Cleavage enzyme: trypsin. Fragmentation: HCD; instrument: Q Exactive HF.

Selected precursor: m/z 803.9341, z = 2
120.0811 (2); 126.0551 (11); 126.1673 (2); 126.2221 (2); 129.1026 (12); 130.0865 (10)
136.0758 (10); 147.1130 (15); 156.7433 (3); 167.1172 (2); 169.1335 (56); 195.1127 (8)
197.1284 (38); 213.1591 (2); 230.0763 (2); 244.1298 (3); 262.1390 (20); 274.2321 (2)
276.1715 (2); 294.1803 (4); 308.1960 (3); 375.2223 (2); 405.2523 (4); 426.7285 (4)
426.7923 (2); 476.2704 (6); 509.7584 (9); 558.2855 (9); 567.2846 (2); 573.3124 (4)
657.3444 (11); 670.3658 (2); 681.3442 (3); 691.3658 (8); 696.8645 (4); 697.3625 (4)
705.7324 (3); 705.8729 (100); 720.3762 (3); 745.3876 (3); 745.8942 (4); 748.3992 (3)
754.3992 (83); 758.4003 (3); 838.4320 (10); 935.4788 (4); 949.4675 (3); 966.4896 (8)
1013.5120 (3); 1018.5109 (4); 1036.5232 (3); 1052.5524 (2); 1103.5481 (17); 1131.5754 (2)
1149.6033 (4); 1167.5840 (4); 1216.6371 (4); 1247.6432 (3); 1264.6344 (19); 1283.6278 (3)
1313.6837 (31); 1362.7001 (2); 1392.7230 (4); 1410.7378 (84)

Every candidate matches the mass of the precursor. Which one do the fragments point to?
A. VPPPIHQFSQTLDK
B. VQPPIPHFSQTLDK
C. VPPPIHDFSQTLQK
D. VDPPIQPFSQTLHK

A fits best. b and y ions with a match: 16 for A, 8 for B, 11 for C and 2 for D.

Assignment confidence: 99%
Peak assignments:
y1 +K	147.1130
y2 +D	262.1390
y3 +L	375.2223
y4 +T	476.2704
y6 +SQ	691.3658
y7 +F	838.4320
y8 +Q	966.4896
y9 +H	1103.5481
y10 +I	1216.6371
y11 +P	1313.6837
y11++	657.3444
y12 +P	1410.7378
y12++	705.8729
y13++ +P	754.3992
b2 +VP	197.1284
b3 +P	294.1803
y1-H2O	129.1026
y1-NH3	130.0865
y2-H2O	244.1298
y8-NH3	949.4675
y12-H2O	1392.7230
y12-H2O++	696.8645
y12-NH3++	697.3625
y13-H2O++	745.3876
y13-NH3++	745.8942
b3-H2O	276.1715
a2	169.1335
int. PP-CO	167.1172
int. PP	195.1127
int. PPI	308.1960
int. PPPI	405.2523
int. PPIHQ	573.3124
int. PPPIHQ	670.3658
F immonium	120.0811